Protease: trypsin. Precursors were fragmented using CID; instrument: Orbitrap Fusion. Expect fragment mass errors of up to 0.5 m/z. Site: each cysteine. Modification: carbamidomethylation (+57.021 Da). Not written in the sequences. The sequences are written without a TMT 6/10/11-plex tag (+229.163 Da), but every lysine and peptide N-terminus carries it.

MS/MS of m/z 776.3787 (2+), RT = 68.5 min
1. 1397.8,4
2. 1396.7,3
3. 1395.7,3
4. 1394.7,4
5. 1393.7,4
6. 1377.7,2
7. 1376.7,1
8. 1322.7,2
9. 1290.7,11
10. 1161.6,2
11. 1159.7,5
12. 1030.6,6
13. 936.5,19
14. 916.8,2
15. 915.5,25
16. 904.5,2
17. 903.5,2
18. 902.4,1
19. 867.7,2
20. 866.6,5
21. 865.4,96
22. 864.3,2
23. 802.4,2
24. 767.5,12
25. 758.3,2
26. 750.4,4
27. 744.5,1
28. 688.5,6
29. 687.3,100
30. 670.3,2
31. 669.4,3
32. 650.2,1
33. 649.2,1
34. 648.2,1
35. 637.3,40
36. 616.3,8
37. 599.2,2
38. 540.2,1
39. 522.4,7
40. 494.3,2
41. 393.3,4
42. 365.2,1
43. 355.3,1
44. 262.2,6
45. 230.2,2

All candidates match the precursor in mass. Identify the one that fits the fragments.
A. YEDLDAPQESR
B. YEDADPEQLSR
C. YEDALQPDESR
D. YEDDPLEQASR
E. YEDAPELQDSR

A
In terms of matched b and y ions, the counts are 16 for A, 10 for B, 10 for C, 9 for D and 9 for E.

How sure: 99%
Assignments:
* 262.2 = y2
* 616.3 = y5
* 687.3 = y6
* 802.4 = y7
* 915.5 = y8
* 1030.6 = y9
* 1159.7 = y10
* 393.3 = b1
* 522.4 = b2
* 637.3 = b3
* 750.4 = b4
* 865.4 = b5
* 936.5 = b6
* 1161.6 = b8
* 1290.7 = b9
* 1377.7 = b10
* 599.2 = y5-NH3
* 669.4 = y6-H2O
* 494.3 = a2
* 767.5 = prec-H2O^2
* 688.5 = y6 M+1
* 866.6 = b5 M+1